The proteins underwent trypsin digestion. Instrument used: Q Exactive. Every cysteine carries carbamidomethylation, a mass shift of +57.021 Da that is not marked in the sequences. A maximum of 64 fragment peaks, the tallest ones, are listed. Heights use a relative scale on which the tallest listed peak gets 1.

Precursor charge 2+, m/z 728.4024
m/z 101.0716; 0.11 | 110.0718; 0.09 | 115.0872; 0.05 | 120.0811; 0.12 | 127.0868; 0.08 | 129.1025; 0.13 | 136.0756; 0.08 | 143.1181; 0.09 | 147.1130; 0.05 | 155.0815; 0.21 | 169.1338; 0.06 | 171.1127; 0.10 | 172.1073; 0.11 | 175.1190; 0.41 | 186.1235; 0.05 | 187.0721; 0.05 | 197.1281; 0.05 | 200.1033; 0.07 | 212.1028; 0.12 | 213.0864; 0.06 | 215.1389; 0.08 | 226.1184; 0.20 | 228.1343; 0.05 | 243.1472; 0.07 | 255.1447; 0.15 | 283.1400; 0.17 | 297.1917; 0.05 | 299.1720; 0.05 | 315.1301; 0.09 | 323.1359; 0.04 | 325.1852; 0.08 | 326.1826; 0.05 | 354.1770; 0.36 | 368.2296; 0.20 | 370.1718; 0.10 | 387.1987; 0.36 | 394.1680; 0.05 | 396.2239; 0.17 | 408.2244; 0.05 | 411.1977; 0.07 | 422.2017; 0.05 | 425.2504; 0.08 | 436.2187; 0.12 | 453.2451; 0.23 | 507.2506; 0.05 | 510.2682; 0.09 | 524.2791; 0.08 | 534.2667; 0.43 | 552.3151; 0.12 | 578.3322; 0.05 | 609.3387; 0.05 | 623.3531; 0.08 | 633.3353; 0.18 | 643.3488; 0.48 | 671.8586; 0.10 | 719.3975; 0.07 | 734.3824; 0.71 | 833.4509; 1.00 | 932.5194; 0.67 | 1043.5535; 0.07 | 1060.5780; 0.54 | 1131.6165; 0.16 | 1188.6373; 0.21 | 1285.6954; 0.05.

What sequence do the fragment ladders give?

In neutral form, the 2+ precursor at m/z 728.4024 has a mass of 1454.790 Da.

y-ion ladder, read starting at the C-terminus, from H2O plus a proton (19.018):
y1 175.1190: +156.1012 = R
y3 387.1987: +212.0797 = a gap consistent with D + P
y4 534.2667: +147.0680 = F
y5 633.3353: +99.0686 = V
y6 734.3824: +101.0471 = T
y7 833.4509: +99.0685 = V
y8 932.5194: +99.0685 = V
y9 1060.5780: +128.0586 = Q
y10 1131.6165: +71.0385 = A
y11 1188.6373: +57.0208 = G
y12 1285.6954: +97.0581 = P
From: last y ion; to: whole peptide (MH+); difference: 170.10 = a gap consistent with A + V, or G + L/I

Here is the b series, read from the N-terminus and starting from a proton (1.007):
b2 171.1127: +170.1054 = a gap consistent with A + V, or G + L/I
b4 325.1852: +154.0725 = a gap consistent with G + P
b5 396.2239: +71.0387 = A
b6 524.2791: +128.0552 = Q
b7 623.3531: +99.0740 = V

From these steps alone: <gap 170.1054>PGAQVVTVF<gap 212.0797>R.

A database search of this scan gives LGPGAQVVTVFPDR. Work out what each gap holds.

170.1054 = LG (calculated 170.106)
212.0797 = PD (calculated 212.080)
Its calculated mass is 1454.788 Da, and the precursor gives 1454.790.

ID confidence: firm
Explained peaks: y1 175.1190 | y3 387.1987 | y4 534.2667 | y5 633.3353 | y6 734.3824 | y7 833.4509 | y8 932.5194 | y9 1060.5780 | y10 1131.6165 | y11 1188.6373 | y12 1285.6954 | y12 2+ 643.3488 | y13 2+ 671.8586 | b2 171.1127 | b4 325.1852 | b5 396.2239 | b6 524.2791 | b7 623.3531 | y3-NH3 370.1718 | y7-H2O 2+ 408.2244 | y9-NH3 1043.5535 | b6-NH3 507.2506 | a2 143.1181 | a4 297.1917 | a5 368.2296 | prec-H2O 2+ 719.3975 | int. GP-CO 127.0868 | int. GP 155.0815 | int. AQ-CO 172.1073 | int. AQ 200.1033 | int. GPG 212.1028 | int. PD 213.0864 | int. PGA 226.1184 | int. QV 228.1343 | int. GPGA 283.1400 | int. AQV 299.1720 | int. PGAQ 354.1770 | int. PGAQV 453.2451 | int. PGAQVV 552.3151 | Imm-Q 101.0716 | Imm-F 120.0811